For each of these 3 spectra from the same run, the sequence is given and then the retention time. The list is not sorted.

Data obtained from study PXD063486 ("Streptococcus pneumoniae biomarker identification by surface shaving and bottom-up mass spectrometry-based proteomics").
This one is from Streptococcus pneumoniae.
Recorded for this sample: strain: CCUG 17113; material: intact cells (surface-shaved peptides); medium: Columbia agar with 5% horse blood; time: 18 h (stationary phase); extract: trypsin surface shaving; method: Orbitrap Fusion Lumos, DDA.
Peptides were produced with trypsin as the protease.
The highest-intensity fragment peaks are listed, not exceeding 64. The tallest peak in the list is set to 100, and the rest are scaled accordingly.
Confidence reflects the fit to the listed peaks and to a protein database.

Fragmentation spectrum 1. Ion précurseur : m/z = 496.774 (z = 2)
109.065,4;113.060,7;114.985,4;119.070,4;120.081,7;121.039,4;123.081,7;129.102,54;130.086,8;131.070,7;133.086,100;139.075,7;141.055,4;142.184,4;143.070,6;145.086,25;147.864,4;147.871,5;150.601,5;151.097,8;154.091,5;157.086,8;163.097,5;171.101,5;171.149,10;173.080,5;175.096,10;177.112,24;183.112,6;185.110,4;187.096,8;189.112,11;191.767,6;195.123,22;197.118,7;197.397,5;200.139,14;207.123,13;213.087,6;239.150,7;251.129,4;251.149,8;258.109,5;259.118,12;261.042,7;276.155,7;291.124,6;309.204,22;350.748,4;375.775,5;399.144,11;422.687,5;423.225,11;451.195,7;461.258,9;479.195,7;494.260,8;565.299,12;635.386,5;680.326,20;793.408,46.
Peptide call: AKLDAAFEK
Reliability: near certain
Ions assigned:
109.065,4 unassigned;113.060,7 unassigned;114.985,4 unassigned;119.070,4 unassigned;120.081,7 immonium F;121.039,4 unassigned;123.081,7 unassigned;129.102,54 y1-H2O;130.086,8 y1-NH3;131.070,7 unassigned;133.086,100 unassigned;139.075,7 unassigned;141.055,4 unassigned;142.184,4 unassigned;143.070,6 unassigned;145.086,25 unassigned;147.864,4 unassigned;147.871,5 unassigned;150.601,5 unassigned;151.097,8 unassigned;154.091,5 unassigned;157.086,8 unassigned;163.097,5 unassigned;171.101,5 unassigned;171.149,10 unassigned;173.080,5 unassigned;175.096,10 unassigned;177.112,24 unassigned;183.112,6 b2-NH3;185.110,4 unassigned;187.096,8 unassigned;189.112,11 unassigned;191.767,6 unassigned;195.123,22 unassigned;197.118,7 unassigned;197.397,5 unassigned;200.139,14 b2;207.123,13 unassigned;213.087,6 unassigned;239.150,7 unassigned;251.129,4 unassigned;251.149,8 unassigned;258.109,5 internal DAA;259.118,12 unassigned;261.042,7 unassigned;276.155,7 y2;291.124,6 unassigned;309.204,22 unassigned;350.748,4 unassigned;375.775,5 unassigned;399.144,11 unassigned;422.687,5 unassigned;423.225,11 y3;451.195,7 unassigned;461.258,9 y8++;479.195,7 unassigned;494.260,8 y4;565.299,12 y5;635.386,5 unassigned;680.326,20 y6;793.408,46 y7.
Eluted at 65.6 min

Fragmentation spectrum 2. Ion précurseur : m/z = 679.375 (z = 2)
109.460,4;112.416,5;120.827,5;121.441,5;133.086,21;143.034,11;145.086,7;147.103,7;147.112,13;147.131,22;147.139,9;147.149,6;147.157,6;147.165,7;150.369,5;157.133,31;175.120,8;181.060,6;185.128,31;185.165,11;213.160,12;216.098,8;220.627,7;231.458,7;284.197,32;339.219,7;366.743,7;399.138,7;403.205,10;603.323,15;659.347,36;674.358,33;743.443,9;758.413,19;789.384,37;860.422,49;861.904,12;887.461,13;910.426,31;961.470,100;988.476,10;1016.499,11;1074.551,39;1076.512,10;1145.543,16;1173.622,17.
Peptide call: AIVLTADATVGGNR
Reliability: near certain
Ions assigned:
109.460,4 unassigned;112.416,5 unassigned;120.827,5 unassigned;121.441,5 unassigned;133.086,21 unassigned;143.034,11 unassigned;145.086,7 unassigned;147.103,7 unassigned;147.112,13 unassigned;147.131,22 unassigned;147.139,9 unassigned;147.149,6 unassigned;147.157,6 unassigned;147.165,7 unassigned;150.369,5 unassigned;157.133,31 a2;175.120,8 y1;181.060,6 unassigned;185.128,31 b2;185.165,11 internal IV-CO;213.160,12 internal IV;216.098,8 unassigned;220.627,7 unassigned;231.458,7 unassigned;284.197,32 b3;339.219,7 unassigned;366.743,7 unassigned;399.138,7 unassigned;403.205,10 y4;603.323,15 y6;659.347,36 unassigned;674.358,33 y7;743.443,9 unassigned;758.413,19 unassigned;789.384,37 y8;860.422,49 y9;861.904,12 unassigned;887.461,13 unassigned;910.426,31 unassigned;961.470,100 y10;988.476,10 unassigned;1016.499,11 unassigned;1074.551,39 y11;1076.512,10 unassigned;1145.543,16 unassigned;1173.622,17 y12.
Eluted at 51.0 min

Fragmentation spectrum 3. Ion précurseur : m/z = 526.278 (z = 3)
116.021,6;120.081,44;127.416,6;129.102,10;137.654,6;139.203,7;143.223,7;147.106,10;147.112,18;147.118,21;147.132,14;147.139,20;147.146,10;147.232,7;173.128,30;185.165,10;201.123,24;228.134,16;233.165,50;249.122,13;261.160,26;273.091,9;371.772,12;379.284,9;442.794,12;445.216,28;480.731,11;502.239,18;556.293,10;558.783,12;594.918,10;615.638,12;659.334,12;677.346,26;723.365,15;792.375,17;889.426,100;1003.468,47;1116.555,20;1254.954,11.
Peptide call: IFTVINPDGSKEEK
Reliability: near certain
Ions assigned:
116.021,6 unassigned;120.081,44 immonium F;127.416,6 unassigned;129.102,10 y1-H2O;137.654,6 unassigned;139.203,7 unassigned;143.223,7 unassigned;147.106,10 unassigned;147.112,18 y1;147.118,21 unassigned;147.132,14 unassigned;147.139,20 unassigned;147.146,10 unassigned;147.232,7 unassigned;173.128,30 internal TV-CO;185.165,10 unassigned;201.123,24 internal TV;228.134,16 internal IN;233.165,50 a2;249.122,13 internal FT;261.160,26 b2;273.091,9 unassigned;371.772,12 unassigned;379.284,9 unassigned;442.794,12 unassigned;445.216,28 y8++;480.731,11 unassigned;502.239,18 y9++;556.293,10 unassigned;558.783,12 y10++;594.918,10 unassigned;615.638,12 unassigned;659.334,12 y6-H2O;677.346,26 y6;723.365,15 y13-H2O++;792.375,17 y7;889.426,100 y8;1003.468,47 y9;1116.555,20 y10;1254.954,11 unassigned.
Eluted at 49.0 min